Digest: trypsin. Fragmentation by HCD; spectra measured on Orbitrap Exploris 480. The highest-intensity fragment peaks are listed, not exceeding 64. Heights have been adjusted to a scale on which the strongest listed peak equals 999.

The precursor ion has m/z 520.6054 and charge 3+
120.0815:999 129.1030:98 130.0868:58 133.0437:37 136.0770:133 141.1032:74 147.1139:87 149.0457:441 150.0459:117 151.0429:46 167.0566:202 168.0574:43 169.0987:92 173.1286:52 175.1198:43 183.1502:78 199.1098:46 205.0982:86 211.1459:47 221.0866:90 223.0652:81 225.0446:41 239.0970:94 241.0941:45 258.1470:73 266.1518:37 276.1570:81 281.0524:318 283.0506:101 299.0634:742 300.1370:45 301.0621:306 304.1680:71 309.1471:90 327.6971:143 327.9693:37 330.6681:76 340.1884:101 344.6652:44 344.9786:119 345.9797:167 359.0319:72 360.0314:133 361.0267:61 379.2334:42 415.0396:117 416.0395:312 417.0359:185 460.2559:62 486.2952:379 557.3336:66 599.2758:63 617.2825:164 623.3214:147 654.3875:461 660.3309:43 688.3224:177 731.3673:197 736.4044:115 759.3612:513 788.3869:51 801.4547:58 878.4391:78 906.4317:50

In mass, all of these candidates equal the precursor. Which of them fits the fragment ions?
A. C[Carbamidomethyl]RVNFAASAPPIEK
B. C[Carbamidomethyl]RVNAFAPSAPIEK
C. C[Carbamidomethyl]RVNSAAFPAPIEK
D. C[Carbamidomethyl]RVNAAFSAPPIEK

The answer is C, C[Carbamidomethyl]RVNSAAFPAPIEK. In terms of matched b and y ions, the counts are 6 for A, 4 for B, 13 for C and 6 for D.

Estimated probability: 99%
Fragment ions: y1 147.11, y2 276.16, y4 486.30, y5 557.33, y6 654.39, y6(2+) 327.70, y7 801.45, b5 617.28, b5(2+) 309.15, b6 688.32, b6(2+) 344.67, b7 759.36, b8 906.43, y1-18 129.10, y1-17 130.09, y2-18 258.15, b5-18 599.28, a1 133.04, a6 660.33, a7 731.37, a8 878.44, internal PAP 266.15, internal PIE 340.19, internal PAPI 379.23, imm. F 120.08
Likely also present: FGVIYGGAQK/2 at m/z 520.28, with b2 205.10, b3 304.17, y5 460.26, y6 623.32, y7 736.40